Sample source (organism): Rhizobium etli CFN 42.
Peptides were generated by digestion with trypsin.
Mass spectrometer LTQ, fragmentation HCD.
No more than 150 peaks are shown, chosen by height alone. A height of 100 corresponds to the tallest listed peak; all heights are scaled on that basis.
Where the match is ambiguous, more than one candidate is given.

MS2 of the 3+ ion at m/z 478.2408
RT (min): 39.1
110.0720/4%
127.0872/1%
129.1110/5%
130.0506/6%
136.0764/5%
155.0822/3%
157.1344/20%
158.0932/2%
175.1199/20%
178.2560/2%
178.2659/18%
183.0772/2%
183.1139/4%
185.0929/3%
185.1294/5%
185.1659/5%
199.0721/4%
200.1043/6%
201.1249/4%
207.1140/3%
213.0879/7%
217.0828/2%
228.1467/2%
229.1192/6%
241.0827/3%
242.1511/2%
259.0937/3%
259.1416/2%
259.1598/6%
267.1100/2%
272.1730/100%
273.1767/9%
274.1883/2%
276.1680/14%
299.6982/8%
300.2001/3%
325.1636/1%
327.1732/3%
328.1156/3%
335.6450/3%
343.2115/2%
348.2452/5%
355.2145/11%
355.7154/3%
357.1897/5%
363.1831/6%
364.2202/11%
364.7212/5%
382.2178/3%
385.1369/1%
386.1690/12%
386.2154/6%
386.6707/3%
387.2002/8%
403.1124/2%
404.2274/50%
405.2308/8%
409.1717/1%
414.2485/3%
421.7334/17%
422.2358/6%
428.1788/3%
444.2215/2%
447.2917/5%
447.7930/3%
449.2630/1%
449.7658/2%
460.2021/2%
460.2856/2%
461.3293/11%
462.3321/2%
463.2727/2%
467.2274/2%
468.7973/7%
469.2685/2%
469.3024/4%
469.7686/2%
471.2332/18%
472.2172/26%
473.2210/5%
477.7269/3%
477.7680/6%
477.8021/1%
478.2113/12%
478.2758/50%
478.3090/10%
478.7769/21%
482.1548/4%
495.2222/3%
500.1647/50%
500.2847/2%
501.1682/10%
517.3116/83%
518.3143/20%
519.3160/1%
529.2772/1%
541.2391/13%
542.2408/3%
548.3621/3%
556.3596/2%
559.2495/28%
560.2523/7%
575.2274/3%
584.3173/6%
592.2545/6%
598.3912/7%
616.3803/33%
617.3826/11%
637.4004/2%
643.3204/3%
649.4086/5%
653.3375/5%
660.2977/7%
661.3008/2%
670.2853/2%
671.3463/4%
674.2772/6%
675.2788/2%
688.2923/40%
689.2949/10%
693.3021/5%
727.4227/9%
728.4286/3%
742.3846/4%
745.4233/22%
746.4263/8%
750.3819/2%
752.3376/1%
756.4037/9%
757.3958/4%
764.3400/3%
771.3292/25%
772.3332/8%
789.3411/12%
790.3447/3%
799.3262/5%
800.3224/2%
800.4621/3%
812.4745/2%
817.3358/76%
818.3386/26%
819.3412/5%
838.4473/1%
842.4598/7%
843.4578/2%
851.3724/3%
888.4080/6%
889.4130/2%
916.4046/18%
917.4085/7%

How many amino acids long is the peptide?
Residue count: 12.

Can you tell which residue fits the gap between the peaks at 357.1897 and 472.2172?
Between the peaks lies a gap of 115.0275, matching aspartate (D), for which the residue mass is 115.0269.

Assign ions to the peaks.
158.09 y1-NH3, 175.12 y1, 199.07 internal-SE-H2O, 201.12 internal-EV-CO, 217.08 internal-SE, 228.15 b2, 229.12 internal-EV, 241.08 internal-EE-H2O, 242.15 internal-IQ, 259.09 internal-EE, 259.14 y2-NH3, 259.16 y4^2, 276.17 y2, 335.65 b6-H2O^2, 357.19 b3, 386.22 y3-H2O, 387.20 y3-NH3, 404.23 y3, 405.23 y3 iso1, 409.17 b7^2, 444.22 a4, 472.22 b4, 473.22 b4 iso1, 500.28 y4-NH3, 517.31 y4, 518.31 y4 iso1, 519.32 y4 iso2, 541.24 b5-H2O, 542.24 b5-H2O iso1, 559.25 b5, 560.25 b5 iso1, 616.38 y5, 617.38 y5 iso1, 660.30 a6, 661.30 a6 iso1, 670.29 b6-H2O, 688.29 b6, 689.29 b6 iso1, 745.42 y6, 746.43 y6 iso1, 789.34 a7, 790.34 a7 iso1, 799.33 b7-H2O, 800.32 b7-H2O iso1, 817.34 b7, 818.34 b7 iso1, 819.34 b7 iso2, 888.41 a8, 889.41 a8 iso1, 916.40 b8, 917.41 b8 iso1

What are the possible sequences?
RAEDSEEVIQTR
Match probability: 0.99

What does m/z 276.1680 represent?
The m/z 276.1680 peak is y2, meaning the last 2 residues (TR), charge 1+.

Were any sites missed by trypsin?
The count is 1, after R1.

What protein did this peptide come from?
Guanylate kinase (gmk, Q2KA85), residues 148 to 159.